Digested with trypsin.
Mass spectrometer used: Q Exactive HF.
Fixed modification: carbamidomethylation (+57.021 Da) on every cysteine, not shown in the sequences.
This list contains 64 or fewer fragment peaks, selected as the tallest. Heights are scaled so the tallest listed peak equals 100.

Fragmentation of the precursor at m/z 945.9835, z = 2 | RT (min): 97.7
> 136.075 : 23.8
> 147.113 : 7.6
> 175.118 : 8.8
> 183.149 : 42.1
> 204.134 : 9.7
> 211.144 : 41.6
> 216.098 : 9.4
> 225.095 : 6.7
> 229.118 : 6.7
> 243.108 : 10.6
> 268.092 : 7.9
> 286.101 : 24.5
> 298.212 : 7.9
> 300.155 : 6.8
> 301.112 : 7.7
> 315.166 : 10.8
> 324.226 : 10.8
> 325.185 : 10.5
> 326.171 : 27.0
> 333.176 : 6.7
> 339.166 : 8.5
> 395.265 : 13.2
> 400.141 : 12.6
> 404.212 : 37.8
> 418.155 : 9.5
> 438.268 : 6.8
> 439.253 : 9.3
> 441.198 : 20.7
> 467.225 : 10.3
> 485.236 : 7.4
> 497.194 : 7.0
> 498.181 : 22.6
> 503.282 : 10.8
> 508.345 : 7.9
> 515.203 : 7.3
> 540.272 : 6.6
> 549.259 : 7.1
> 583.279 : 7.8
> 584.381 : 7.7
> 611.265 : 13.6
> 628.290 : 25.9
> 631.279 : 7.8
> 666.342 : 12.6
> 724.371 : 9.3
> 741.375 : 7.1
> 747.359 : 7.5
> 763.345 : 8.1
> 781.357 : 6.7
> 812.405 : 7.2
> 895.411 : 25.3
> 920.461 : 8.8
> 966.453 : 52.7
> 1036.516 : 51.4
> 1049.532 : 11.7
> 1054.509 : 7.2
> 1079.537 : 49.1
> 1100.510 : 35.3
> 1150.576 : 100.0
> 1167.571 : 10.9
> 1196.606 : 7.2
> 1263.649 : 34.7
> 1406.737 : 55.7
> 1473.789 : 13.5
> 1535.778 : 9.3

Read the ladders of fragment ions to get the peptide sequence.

Precursor neutral mass is 1889.952 Da (m/z 945.9835, charge state 2+).

For the y series, read from the C-terminus and start from water plus a proton (19.018):
y1 147.113: +128.095 = K
y2 204.134: +57.021 = G
y3 333.176: +129.042 = E
y4 404.212: +71.036 = A
y5 503.282: +99.070 = V
y6 666.342: +163.060 = Y
y8 895.411: +229.069 = a mass that would fit D + N
y9 966.453: +71.042 = A
y10 1079.537: +113.084 = L/I
y11 1150.576: +71.039 = A
y12 1263.649: +113.073 = L/I
y14 1473.789: +210.140 = a mass that would fit L/I + P
Subtracting the last y ion from MH+: 417.17 = an unread stretch

b series, N-terminal end first, starting from the mass of a proton (1.007):
b? 418.155: +417.148 = an unread stretch
b? 515.203: +97.048 = P
b? 628.290: +113.087 = L/I
b? 741.375: +113.085 = L/I
b? 812.405: +71.030 = A

Reading, N- to C-terminus: {417.148}PLLALA{229.069}YVAEGK (unresolved stretches are given as masses). Each L may be isoleucine.

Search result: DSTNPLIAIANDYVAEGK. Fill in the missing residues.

417.148 Da is DSTN, whose residues add up to 417.150.
229.069 Da is ND, whose residues add up to 229.070.
Peptide mass: 1889.937 Da (calculated).

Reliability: 90%
Fragment ions:
m/z 147.113: y1
m/z 204.134: y2
m/z 333.176: y3
m/z 404.212: y4
m/z 503.282: y5
m/z 666.342: y6
m/z 895.411: y8
m/z 966.453: y9
m/z 1079.537: y10
m/z 540.272: y10(2+)
m/z 1150.576: y11
m/z 1263.649: y12
m/z 1473.789: y14
m/z 418.155: b4
m/z 515.203: b5
m/z 628.290: b6
m/z 741.375: b7
m/z 812.405: b8
m/z 315.166: y3-H2O
m/z 286.101: b3-H2O
m/z 400.141: b4-H2O
m/z 497.194: b5-H2O
m/z 498.181: b5-NH3
m/z 611.265: b6-NH3
m/z 183.149: int(PL-CO)
m/z 211.144: int(PL)
m/z 216.098: int(TN)
m/z 298.212: int(LIA)
m/z 300.155: int(VAE)
m/z 301.112: int(AND)
m/z 324.226: int(PLI)
m/z 325.185: int(NPL)
m/z 395.265: int(PLIA)
m/z 438.268: int(NPLI)
m/z 508.345: int(PLIAI)
m/z 136.075: immonium Y
Apparently also in the isolation window: QNLEPLFEQYINNLR, charge 2, m/z 945.99; its peaks: y1 175.118, b2 243.108, b4 485.236, y8 1049.532, y9 1196.606, y11 1406.737, y12 1535.778